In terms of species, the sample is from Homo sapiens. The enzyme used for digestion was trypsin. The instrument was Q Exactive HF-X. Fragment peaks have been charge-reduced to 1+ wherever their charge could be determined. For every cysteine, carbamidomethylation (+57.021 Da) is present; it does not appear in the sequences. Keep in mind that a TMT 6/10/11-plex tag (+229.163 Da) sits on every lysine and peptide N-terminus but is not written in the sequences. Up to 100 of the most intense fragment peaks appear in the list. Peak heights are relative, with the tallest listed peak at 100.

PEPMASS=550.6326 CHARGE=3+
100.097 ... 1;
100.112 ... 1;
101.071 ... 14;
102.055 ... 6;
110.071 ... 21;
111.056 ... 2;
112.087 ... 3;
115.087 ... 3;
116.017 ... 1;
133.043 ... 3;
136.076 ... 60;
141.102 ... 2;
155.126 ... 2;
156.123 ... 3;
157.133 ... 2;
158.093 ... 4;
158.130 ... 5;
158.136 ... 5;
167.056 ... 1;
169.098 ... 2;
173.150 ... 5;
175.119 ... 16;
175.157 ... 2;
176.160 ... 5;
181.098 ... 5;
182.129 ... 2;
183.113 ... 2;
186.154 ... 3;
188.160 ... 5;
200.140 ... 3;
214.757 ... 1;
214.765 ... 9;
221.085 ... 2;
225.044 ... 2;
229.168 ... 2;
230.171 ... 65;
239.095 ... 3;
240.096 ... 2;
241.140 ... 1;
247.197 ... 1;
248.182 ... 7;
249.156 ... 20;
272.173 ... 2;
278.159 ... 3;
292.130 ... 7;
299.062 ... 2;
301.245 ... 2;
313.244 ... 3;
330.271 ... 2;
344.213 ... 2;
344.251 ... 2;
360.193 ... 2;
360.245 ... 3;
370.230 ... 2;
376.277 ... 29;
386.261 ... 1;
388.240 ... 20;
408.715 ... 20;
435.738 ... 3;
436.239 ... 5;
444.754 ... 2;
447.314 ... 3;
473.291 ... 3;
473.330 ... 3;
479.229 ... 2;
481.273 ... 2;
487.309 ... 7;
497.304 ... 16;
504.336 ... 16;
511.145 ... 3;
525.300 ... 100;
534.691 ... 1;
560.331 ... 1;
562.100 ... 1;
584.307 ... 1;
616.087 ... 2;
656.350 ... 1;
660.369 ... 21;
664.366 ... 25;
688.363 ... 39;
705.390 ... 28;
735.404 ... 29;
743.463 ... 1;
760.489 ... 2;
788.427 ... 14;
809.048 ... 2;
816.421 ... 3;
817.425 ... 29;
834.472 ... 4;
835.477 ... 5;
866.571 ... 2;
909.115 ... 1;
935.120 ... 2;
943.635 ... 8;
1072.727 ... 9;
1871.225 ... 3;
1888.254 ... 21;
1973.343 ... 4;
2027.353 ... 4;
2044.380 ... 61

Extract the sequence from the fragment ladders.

The precursor has m/z 550.6326 and charge 3+, which gives a neutral mass of 1648.876 Da.

y series, C-terminal end first, starting from the mass of water plus a proton (19.018):
y1 376.277: +357.259 = K(+229.16)
y2 504.336: +128.059 = Q
y3 664.366: +160.030 = C(+57.02)
y4 735.404: +71.038 = A
y5 834.472: +99.068 = V
Subtracting the last y ion from MH+: 815.41 = a gap, left open

The b series goes from the N-terminus, and its starting value is a proton (1.007):
b2 388.240: +387.233 = a gap, perhaps A + S, or G + T, after taking off the terminal +229.16
b3 525.300: +137.060 = H
b4 688.363: +163.063 = Y
b5 816.421: +128.058 = Q

These steps get as far as <387.233>HYQVACQK, leaving the gaps open.

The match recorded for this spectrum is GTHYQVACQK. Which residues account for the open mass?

The gap of 387.233 is [TMT6plex]-GT, calculated 387.232.
Peptide mass: 1648.876 Da (calculated).

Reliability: 99%
What each peak is: imm. Q 101.071; imm. H 110.071; imm. C(cam) 133.043; imm. Y 136.076; whole tag 230.171; internal YQ 292.130; a(2)+ 360.245; b(2)-H2O+ 370.230; y(1)+ 376.277; b(2)+ 388.240; b(5)++ 408.715; y(2)-NH3+ 487.309; a(3)+ 497.304; y(2)+ 504.336; b(3)+ 525.300; a(4)+ 660.369; y(3)+ 664.366; b(4)+ 688.363; y(4)+ 735.404; a(5)+ 788.427; b(5)+ 816.421; y(5)+ 834.472; y(5)+ iso1 835.477